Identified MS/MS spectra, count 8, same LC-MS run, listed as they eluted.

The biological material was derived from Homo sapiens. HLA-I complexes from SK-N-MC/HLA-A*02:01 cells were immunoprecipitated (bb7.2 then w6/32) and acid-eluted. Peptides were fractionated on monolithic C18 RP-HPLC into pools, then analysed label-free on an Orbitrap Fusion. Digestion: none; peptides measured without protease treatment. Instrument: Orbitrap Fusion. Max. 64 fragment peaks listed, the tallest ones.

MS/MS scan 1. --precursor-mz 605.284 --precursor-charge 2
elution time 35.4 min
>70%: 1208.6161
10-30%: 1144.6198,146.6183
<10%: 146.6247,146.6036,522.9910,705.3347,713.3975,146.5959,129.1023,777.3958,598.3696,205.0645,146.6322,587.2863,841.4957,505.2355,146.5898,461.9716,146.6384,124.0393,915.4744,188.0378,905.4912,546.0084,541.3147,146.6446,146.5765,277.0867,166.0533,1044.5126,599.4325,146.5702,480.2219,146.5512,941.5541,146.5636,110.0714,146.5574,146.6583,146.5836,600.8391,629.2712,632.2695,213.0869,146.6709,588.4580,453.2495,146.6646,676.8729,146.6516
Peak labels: 110.0714 H immonium, 166.0533 y1, 277.0867 y2-H2O, 480.2219 b4, 505.2355 y4, 705.3347 b6, 915.4744 b8, 1044.5126 b9
Likeliest peptide: HLNDPQPIEM[Oxidation] [90%]
Intensity explained: 7% | Backbone bonds with an ion: 4 of 9

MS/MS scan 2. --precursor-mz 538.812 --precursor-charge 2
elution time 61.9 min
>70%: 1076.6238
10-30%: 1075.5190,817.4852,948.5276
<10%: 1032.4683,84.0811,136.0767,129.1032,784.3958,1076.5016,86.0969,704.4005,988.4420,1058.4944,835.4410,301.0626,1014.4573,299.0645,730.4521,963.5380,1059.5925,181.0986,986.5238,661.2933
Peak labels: 84.0811 K-NH3 immonium, 86.0969 L/I immonium, 730.4521 y6, 817.4852 y7, 948.5276 y8
Likeliest peptide: KMSSLLERL [90%]
Intensity explained: 18% | Backbone bonds with an ion: 3 of 8

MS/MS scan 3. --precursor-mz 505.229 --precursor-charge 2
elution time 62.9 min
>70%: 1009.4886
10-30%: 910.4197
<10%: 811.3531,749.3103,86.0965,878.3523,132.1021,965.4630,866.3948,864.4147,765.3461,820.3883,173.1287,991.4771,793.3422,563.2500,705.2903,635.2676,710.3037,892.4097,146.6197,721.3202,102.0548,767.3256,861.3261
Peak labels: 86.0965 L/I immonium, 102.0548 E immonium, 132.1021 y1, 635.2676 b6, 721.3202 a7, 749.3103 b7, 861.3261 b8-NH3, 878.3523 b8
Likeliest peptide: ATDFAENEL [85%]
Intensity explained: 11% | Backbone bonds with an ion: 3 of 8

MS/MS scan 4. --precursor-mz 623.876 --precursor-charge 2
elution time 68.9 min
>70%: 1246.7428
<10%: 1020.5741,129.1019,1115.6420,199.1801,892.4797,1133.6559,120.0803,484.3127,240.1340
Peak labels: 120.0803 F immonium, 199.1801 a2, 484.3127 b4, 892.4797 y7, 1020.5741 y8, 1115.6420 b9, 1133.6559 y9, 1246.7428 p
Likeliest peptide: LLKEIQKDFL [90%]
Intensity explained: 95% | Backbone bonds with an ion: 5 of 9

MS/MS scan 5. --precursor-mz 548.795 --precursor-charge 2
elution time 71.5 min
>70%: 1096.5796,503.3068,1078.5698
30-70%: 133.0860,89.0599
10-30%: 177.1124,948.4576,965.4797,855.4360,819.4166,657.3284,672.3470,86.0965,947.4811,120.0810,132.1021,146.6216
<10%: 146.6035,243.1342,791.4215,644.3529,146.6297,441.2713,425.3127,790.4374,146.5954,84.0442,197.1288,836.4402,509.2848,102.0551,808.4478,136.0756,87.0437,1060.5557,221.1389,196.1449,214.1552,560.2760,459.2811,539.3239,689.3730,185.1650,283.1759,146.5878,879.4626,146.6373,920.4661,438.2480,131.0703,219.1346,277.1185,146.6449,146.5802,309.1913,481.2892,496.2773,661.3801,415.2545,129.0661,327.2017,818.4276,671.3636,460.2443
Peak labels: 84.0442 E-H2O immonium, 86.0965 L/I immonium, 102.0551 E immonium, 120.0810 F immonium, 132.1021 y1, 136.0756 Y immonium, 214.1552 a2, 219.1346 b4-H2O²⁺, 243.1342 y2-H2O, 438.2480 b4-NH3, 509.2848 b5-NH3, 661.3801 a6, 671.3636 b6-H2O, 672.3470 b6-NH3, 689.3730 b6, 808.4478 a7, 818.4276 b7-H2O, 819.4166 b7-NH3, 836.4402 b7, 855.4360 y7, 947.4811 b8-H2O, 948.4576 b8-NH3, 965.4797 b8, 1096.5796 p
Likeliest peptide: QIGRAYFEL [99%]
Intensity explained: 38% | Backbone bonds with an ion: 4 of 8

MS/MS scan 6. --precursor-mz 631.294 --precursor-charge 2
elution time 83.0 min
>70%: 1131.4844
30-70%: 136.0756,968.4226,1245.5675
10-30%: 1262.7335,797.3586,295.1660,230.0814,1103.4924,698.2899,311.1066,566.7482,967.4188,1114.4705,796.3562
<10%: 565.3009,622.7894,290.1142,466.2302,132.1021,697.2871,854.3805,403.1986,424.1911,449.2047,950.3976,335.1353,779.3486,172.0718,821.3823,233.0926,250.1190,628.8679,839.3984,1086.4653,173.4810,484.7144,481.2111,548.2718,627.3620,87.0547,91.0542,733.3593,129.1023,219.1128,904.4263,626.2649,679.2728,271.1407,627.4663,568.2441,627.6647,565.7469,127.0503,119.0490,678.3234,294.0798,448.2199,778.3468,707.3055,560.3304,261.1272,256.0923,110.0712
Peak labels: 87.0547 N immonium, 132.1021 y1, 136.0756 Y immonium, 271.1407 int VGN, 295.1660 y2, 311.1066 b2, 335.1353 int GNY, 424.1911 b3, 448.2199 y4-H2O, 449.2047 y4-NH3, 466.2302 y4, 481.2111 b4, 548.2718 y5-NH3, 565.3009 y5, 568.2441 b5, 679.2728 b6-H2O, 697.2871 b6, 778.3468 b7-H2O, 796.3562 b7, 950.3976 b9-NH3, 967.4188 b9
Likeliest peptide: YM[Oxidation]IGSEVGNYL [99%]
Intensity explained: 31% | Backbone bonds with an ion: 8 of 10

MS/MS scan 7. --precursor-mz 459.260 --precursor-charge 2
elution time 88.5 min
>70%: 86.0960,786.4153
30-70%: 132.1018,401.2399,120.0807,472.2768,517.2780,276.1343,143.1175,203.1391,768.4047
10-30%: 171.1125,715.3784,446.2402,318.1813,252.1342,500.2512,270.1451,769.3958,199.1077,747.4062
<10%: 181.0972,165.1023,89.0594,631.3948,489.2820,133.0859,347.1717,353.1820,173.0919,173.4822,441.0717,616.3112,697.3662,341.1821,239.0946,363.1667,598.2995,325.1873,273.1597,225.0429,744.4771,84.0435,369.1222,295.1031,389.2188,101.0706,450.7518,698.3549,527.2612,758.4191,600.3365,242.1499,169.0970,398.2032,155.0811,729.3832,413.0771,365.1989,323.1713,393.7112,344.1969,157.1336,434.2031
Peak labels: 84.0435 Q-NH3 immonium, 86.0960 L/I immonium, 101.0706 Q immonium, 120.0807 F immonium, 132.1018 y1, 143.1175 a2, 155.0811 int TA-H2O, 169.0970 int AP, 171.1125 b2, 173.0919 int TA, 181.0972 int PT-H2O, 199.1077 int PT, 203.1391 y2, 252.1342 int APT-H2O, 270.1451 int APT, 276.1343 int FQ, 318.1813 b3, 341.1821 int APTA, 347.1717 int FQA, 389.2188 int LFQ, 398.2032 int QAPT, 401.2399 y4, 446.2402 b4, 472.2768 y5, 489.2820 a5, 500.2512 b5-NH3, 517.2780 b5, 600.3365 y6, 697.3662 b7-H2O, 698.3549 b7-NH3, 715.3784 b7, 747.4062 y7, 758.4191 a8, 768.4047 b8-H2O, 769.3958 b8-NH3, 786.4153 b8
Likeliest peptide: GLFQAPTAL [99%]
Intensity explained: 85% | Backbone bonds with an ion: 6 of 8

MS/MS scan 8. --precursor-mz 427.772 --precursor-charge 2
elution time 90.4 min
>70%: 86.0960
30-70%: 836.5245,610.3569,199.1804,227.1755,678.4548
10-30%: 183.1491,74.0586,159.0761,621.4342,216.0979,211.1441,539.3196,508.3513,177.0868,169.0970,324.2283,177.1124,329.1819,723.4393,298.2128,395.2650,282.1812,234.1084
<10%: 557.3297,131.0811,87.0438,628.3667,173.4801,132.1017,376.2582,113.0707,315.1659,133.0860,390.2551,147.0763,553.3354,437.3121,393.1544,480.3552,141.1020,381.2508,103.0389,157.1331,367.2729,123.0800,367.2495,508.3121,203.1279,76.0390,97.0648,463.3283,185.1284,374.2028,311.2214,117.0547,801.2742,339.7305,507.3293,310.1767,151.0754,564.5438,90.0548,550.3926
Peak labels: 76.0390 y1, 86.0960 L/I immonium, 141.1020 int AP-CO, 157.1331 int LA-CO, 159.0761 y2-H2O, 169.0970 int AP, 177.0868 y2, 183.1491 int PL-CO, 185.1284 int LA, 199.1804 a2, 211.1441 int PL, 216.0979 y3-H2O, 227.1755 b2, 234.1084 y3, 282.1812 int LAP, 298.2128 b3, 324.2283 int PLL, 329.1819 y4-H2O, 367.2729 a4, 381.2508 int PLLG, 395.2650 b4, 480.3552 a5, 508.3513 b5, 539.3196 y6-H2O, 557.3297 y6, 610.3569 y7-H2O, 621.4342 b6, 628.3667 y7, 678.4548 b7, 723.4393 y8-H2O
Likeliest peptide: LLAPLLGTG [99%]
Intensity explained: 72% | Backbone bonds with an ion: 7 of 8